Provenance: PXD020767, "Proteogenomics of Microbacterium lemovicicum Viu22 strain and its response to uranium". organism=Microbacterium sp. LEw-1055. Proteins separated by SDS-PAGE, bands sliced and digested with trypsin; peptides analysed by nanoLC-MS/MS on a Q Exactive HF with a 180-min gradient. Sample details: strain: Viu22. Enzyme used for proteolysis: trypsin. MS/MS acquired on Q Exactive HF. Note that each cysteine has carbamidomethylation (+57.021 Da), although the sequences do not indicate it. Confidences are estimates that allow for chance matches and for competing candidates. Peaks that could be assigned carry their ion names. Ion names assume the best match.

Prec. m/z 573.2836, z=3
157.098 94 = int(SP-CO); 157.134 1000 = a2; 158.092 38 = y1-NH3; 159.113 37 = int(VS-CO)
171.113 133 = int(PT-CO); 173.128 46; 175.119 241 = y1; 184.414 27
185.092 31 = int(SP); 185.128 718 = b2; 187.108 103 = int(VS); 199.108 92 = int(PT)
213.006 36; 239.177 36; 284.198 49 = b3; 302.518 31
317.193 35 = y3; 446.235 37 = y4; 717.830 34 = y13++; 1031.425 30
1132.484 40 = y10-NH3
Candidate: ALVSPTSSDEEREAAR (confidence 90%)
Modified residues: none | Formula: C69H116N22O29 | Error: +0.6 ppm | Share of listed intensity explained: 93% | Cleavages seen: 5 of 15 | Precursor neutral mass: 1716.829 Da